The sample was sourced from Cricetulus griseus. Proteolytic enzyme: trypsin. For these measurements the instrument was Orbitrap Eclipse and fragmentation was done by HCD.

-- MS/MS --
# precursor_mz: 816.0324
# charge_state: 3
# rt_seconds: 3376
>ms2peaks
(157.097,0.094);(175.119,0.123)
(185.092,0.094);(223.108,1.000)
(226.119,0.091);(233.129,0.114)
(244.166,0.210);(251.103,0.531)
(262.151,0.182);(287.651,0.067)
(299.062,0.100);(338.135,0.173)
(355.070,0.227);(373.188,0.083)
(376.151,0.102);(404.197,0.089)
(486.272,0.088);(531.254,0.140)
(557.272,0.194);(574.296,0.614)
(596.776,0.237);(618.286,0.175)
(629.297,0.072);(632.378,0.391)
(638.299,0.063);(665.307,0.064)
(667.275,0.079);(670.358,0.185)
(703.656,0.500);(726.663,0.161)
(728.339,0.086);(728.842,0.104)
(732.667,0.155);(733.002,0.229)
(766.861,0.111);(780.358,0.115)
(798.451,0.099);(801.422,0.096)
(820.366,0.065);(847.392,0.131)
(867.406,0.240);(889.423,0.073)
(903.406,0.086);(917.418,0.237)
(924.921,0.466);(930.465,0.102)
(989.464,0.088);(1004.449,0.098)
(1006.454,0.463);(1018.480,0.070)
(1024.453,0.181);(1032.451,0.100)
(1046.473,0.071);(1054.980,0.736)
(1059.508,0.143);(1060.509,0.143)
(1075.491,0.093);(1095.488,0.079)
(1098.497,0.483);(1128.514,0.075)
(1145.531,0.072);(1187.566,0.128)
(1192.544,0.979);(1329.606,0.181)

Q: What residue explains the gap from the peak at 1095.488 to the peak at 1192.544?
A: It works out to 97.056, which fits proline (P) (residue mass 97.053).

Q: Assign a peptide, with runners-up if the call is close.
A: SYSPYDYQLHPAGSNQSFC(cam)PK
Probability correct: 99%
Lower-ranked matches: none close

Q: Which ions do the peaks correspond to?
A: y2 = 244.166; y3 = 404.197; y5 = 638.299; y9 = 1024.453; y10 = 1095.488; y11 = 1192.544; y11++ = 596.776; y12 = 1329.606; y12++ = 665.307; y15++ = 867.406; y16++ = 924.921; y17++ = 1006.454; y18++ = 1054.980; y18+++ = 703.656; y19++ = 1098.497; y19+++ = 732.667; b2 = 251.103; b3 = 338.135; y18-NH3++ = 1046.473; a2 = 223.108; int(SP-CO) = 157.097; int(SP) = 185.092; int(PAG) = 226.119; int(PYD) = 376.151; int(PYDYQ) = 667.275; int(PYDYQL) = 780.358; y19+++ isotope = 733.002
Probably co-isolated: LAETETGNSEIIQEENIPQSSR, charge 3, m/z 815.73; its peaks: y1 = 175.119; y2 = 262.151; y5 = 574.296; y7 = 801.422; b9 = 903.406; y8 = 930.465; b10 = 1032.451; y9 = 1059.508; b11 = 1145.531; y10 = 1187.566